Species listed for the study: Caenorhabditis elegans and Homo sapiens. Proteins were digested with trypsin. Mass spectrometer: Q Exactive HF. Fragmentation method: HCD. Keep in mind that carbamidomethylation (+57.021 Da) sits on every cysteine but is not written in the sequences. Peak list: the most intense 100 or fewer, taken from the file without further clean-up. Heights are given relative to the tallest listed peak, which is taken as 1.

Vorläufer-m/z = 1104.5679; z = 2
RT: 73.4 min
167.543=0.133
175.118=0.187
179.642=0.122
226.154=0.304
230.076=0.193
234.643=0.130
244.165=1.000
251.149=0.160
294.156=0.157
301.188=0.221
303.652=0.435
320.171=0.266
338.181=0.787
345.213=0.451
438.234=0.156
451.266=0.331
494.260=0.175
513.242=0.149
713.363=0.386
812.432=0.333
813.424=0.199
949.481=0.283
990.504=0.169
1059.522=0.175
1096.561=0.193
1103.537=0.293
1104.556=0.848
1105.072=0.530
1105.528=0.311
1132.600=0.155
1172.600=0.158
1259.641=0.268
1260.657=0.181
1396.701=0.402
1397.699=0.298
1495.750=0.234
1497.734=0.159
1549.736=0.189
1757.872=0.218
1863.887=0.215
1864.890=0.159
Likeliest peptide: VTHLFDVHSLEQQSEITPK (0.99)
Formula: C98H154N26O32; Theoretical neutral mass: 2207.1222 Da; Precursor mass error: -0.5 ppm; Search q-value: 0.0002; Protein match: Ubiquitin carboxyl-terminal hydrolase 30 (USP30, Q70CQ3); Residues: 183-201; Organism: Homo sapiens
Peaks accounted for: 226.154 is y2-H2O+, 244.165 is y2+, 251.149 is internal-HL, 320.171 is b3-H2O+, 338.181 is b3+, 345.213 is y3+, 451.266 is b4+, 513.242 is internal-HLFD, 713.363 is b6+, 812.432 is b7+, 949.481 is b8+, 1059.522 is y9+, 1172.600 is y10+, 1259.641 is y11+, 1396.701 is y12+, 1397.699 is y12+ 13C, 1495.750 is y13+, 1757.872 is y15+, 1863.887 is b16+, 1864.890 is b16+ 13C